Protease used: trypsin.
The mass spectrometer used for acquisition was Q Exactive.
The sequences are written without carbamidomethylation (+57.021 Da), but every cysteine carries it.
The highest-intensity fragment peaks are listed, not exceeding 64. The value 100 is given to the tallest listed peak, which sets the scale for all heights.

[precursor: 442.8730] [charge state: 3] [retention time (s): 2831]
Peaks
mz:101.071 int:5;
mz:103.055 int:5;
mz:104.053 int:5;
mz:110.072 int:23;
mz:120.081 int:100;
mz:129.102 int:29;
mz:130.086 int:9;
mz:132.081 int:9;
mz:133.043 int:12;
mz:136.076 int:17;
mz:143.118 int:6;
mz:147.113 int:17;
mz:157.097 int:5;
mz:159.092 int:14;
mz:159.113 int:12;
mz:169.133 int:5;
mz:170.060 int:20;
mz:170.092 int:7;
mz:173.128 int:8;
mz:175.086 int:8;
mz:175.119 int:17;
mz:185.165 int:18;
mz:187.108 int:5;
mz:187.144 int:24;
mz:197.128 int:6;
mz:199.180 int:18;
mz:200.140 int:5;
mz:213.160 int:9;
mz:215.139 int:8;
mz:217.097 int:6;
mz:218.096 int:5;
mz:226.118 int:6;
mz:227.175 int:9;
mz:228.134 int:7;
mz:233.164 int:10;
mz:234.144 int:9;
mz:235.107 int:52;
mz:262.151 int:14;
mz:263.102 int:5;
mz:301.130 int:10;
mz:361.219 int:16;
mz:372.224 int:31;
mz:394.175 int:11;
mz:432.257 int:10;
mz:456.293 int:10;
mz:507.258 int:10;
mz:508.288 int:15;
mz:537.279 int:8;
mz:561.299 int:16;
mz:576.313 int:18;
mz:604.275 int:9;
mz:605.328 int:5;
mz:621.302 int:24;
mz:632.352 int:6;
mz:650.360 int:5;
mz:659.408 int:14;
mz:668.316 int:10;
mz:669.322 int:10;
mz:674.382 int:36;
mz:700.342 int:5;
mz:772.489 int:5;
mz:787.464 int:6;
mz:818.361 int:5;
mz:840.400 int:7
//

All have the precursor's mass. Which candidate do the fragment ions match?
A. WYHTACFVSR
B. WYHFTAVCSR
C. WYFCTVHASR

Candidate A: WYHTACFVSR.

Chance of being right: 0.99
Explained peaks: 110.07 imm H | 120.08 imm F | 133.04 imm C(cam) | 136.08 imm Y | 159.09 imm W | 175.12 y1 | 262.15 y2 | 361.22 y3 | 508.29 y4 | 668.32 y5 | 840.40 y7